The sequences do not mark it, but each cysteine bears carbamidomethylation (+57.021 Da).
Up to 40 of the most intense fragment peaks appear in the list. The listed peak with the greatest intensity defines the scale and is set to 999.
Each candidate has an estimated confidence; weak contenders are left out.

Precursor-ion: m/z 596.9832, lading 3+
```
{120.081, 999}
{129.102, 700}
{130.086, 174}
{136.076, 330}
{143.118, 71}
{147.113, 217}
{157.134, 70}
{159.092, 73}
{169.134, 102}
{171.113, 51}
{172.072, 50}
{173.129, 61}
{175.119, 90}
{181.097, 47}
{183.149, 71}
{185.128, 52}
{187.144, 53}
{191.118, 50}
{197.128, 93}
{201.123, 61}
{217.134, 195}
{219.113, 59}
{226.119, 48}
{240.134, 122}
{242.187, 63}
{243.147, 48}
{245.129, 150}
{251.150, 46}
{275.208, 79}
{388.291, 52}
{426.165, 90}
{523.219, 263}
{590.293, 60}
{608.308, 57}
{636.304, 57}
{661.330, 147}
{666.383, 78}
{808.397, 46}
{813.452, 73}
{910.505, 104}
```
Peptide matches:
  NKEAFAFAPFYDIKK (prob. 99%)
Molecular formula: C87H125N19O22
Mass error: +1.7 ppm
Intensity explained: 78%
Bond coverage: 10 of 14
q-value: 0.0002
Source protein: TPM domain-containing protein (TDE_2483, Q73JS7)
Protein's organism: Treponema denticola
Precursor neutral mass: 1787.928 Da
Stretches of unproven order: N1-K2, E3-F5, Y11-D12
What each peak is: {"147.113": "y(1)", "275.208": "y(2)", "388.291": "y(3)", "666.383": "y(5)", "813.452": "y(6)", "910.505": "y(7)", "243.147": "b(2)", "590.293": "b(5)", "661.330": "b(6)", "808.397": "b(7)", "129.102": "y(1)-18", "130.086": "y(1)-17", "226.119": "b(2)-17", "191.118": "internal AF-28", "217.134": "internal PF-28", "219.113": "internal AF", "242.187": "internal IK", "245.129": "internal PF", "426.165": "internal FYD", "523.219": "internal PFYD", "636.304": "internal PFYDI", "120.081": "immonium F", "136.076": "immonium Y"}

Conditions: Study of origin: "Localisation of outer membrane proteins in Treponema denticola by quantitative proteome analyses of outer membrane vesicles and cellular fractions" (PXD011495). Species sampled: Treponema denticola ATCC 35405. The digest was prepared with trypsin. Tandem mass spectra were obtained on Q Exactive.